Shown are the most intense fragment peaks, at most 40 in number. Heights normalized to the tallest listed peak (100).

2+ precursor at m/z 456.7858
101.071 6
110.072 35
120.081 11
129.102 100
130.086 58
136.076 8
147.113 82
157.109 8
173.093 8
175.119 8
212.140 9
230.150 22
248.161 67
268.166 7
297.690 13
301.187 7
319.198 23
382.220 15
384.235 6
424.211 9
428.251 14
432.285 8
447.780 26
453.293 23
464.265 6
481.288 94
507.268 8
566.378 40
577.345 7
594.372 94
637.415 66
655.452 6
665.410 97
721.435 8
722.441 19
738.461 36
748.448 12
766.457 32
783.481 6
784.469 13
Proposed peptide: RGPAVLATK (very strong, 99%)
Modifications: none
Molecular formula: C40H73N13O11
Mass error: +2.0 ppm
Intensity explained: 85%
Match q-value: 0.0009
Ions assigned:
129.10  y1-H2O
130.09  y1-NH3
147.11  y1
173.09  AT internal
230.15  y2-H2O
248.16  y2
268.17  PAV internal
297.69  b6(2+)
301.19  y3-H2O
319.20  y3
382.22  b4
432.29  y4
447.78  p-H2O(2+)
453.29  a5
464.27  b5-NH3
481.29  b5
566.38  a6
577.35  b6-NH3
594.37  b6
637.42  a7
665.41  b7
738.46  a8
748.45  b8-H2O
766.46  b8

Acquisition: The specimen is from Homo sapiens. Proteolysis was carried out with trypsin. For these measurements the instrument was Q Exactive Plus and fragmentation was done by HCD.